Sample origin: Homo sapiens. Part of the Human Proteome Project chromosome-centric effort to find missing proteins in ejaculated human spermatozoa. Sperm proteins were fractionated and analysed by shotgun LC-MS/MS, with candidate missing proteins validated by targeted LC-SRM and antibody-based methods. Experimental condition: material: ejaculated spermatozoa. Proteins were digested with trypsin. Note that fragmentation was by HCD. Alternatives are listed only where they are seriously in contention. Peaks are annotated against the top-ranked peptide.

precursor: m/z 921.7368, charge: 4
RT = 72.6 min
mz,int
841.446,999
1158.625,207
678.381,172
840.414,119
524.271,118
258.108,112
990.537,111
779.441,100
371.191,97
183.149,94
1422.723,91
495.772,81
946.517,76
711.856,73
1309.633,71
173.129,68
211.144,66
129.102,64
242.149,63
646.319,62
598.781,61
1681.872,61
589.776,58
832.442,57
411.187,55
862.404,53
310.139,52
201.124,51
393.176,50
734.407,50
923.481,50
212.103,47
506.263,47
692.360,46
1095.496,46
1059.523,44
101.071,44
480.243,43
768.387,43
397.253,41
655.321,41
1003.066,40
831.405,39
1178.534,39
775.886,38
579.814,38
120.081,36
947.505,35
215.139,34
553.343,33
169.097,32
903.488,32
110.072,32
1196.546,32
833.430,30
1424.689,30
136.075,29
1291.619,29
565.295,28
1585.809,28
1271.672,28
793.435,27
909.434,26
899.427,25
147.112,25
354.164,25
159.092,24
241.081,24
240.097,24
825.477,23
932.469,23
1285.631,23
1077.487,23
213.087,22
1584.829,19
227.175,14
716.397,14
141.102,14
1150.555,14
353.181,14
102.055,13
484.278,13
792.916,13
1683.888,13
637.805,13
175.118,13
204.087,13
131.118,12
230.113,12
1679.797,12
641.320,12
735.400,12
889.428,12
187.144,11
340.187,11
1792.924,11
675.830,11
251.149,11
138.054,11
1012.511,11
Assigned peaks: 101.071 -> Q immonium; 102.055 -> E immonium; 110.072 -> H immonium; 129.102 -> y1-H2O; 141.102 -> int(PA-CO); 147.112 -> y1; 169.097 -> int(PA); 173.129 -> a2; 183.149 -> int(LP-CO); 187.144 -> int(TL-CO); 201.124 -> b2; 211.144 -> int(LP); 212.103 -> int(PN); 213.087 -> int(PD); 215.139 -> int(TL); 227.175 -> int(LL); 230.113 -> int(QE-CO); 240.097 -> int(QE-H2O); 242.149 -> int(LQ); 251.149 -> int(HL); 258.108 -> int(QE); 310.139 -> int(PPD); 340.187 -> int(ELP); 353.181 -> int(LQE-H2O); 371.191 -> int(LQE); 397.253 -> y3; 411.187 -> int(PPDT); 484.278 -> int(LLQE); 495.772 -> y9^2+; 524.271 -> int(PPDTL); 553.343 -> y5; 579.814 -> y11^2+; 589.776 -> b11-H2O^2+; 598.781 -> b11^2+; 646.319 -> b12-H2O^2+; 655.321 -> b12^2+; 678.381 -> y13-NH3^2+; 711.856 -> b13^2+; 735.400 -> y14-H2O^2+; 775.886 -> b14^2+; 779.441 -> y7; 792.916 -> y15^2+; 831.405 -> b15-H2O^2+; 832.442 -> y16-H2O^2+; 840.414 -> b15^2+; 841.446 -> y16^2+; 909.434 -> b8; 946.517 -> y18^2+; 990.537 -> y9; 1003.066 -> y19^2+; 1077.487 -> b10-H2O; 1095.496 -> b10; 1158.625 -> y11; 1178.534 -> b11-H2O; 1196.546 -> b11; 1291.619 -> b12-H2O; 1309.633 -> b12; 1422.723 -> b13; 1584.829 -> y15; 1585.809 -> b30-H2O^2+; 1679.797 -> b15; 1681.872 -> y16; 1792.924 -> b16
Possible sequences:
1. SLESLNHQGETLLQELPIPPDTLPAPNPEGVHLK, 0.99
Modifications: none
Molecular formula: C164H263N43O53
Calculated mass: 3682.9206 Da
Bond coverage: 17 of 33
Protein match: Protein SPATA31F1 (SPATA31F1, Q6ZU69)
Precursor neutral mass: 3682.918 Da
Residues the ladder does not order: S1-L2, E3-Q8, G9-E10, P17-I18, P20-L23, P24-A25, P26-N27, P28-E29, G30-V31, H32-L33